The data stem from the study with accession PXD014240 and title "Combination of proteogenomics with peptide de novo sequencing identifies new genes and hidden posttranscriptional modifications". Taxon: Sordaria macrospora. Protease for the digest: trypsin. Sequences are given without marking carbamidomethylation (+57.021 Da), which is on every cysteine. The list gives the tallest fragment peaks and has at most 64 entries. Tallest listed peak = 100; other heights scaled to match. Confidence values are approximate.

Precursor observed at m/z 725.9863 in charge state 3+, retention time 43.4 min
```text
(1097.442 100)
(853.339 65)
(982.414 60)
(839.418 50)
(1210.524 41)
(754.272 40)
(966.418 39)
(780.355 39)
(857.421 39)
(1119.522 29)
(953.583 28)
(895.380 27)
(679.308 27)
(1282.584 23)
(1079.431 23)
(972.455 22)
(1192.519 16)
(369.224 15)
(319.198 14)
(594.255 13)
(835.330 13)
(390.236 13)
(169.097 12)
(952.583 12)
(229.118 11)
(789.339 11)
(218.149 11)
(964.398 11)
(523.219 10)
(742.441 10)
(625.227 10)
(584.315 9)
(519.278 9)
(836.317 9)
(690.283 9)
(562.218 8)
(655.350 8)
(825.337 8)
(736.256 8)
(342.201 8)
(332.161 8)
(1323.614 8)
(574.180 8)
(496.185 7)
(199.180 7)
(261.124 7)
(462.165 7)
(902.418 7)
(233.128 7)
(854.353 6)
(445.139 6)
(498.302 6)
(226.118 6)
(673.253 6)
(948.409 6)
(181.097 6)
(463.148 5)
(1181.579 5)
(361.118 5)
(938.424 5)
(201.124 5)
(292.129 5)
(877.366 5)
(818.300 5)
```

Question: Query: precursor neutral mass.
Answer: 2174.937 Da [(m/z − 1.00728) × 3].

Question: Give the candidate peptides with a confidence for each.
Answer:
#1 YQGM(+15.99)EEVILDSDTCEATAK - near certain

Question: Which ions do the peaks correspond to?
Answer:
- y2, 218.149
- y3, 319.198
- y4, 390.236
- y5, 519.278
- y6, 679.308
- y7, 780.355
- y8, 895.380
- y9, 982.414
- y10, 1097.442
- y11, 1210.524
- y12, 1323.614
- b2, 292.129
- b4, 496.185
- b5, 625.227
- b6, 754.272
- b7, 853.339
- b8, 966.418
- y2-NH3, 201.124
- y8-H2O, 877.366
- y9-H2O, 964.398
- y10-H2O, 1079.431
- y11-H2O, 1192.519
- b6-H2O, 736.256
- b7-CH4SO, 789.339
- b7-H2O, 835.330
- b7-NH3, 836.317
- b8-H2O, 948.409
- a8, 938.424
- EV internal, 229.118
- EVI internal, 342.201
- CEA internal, 361.118
- QGM(+15.99)E internal, 462.165
- GM(+15.99)EE internal, 463.148

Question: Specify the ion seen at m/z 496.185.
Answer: The peak at m/z 496.185 is b4: the first 4 residues (YQGM), charge 1+.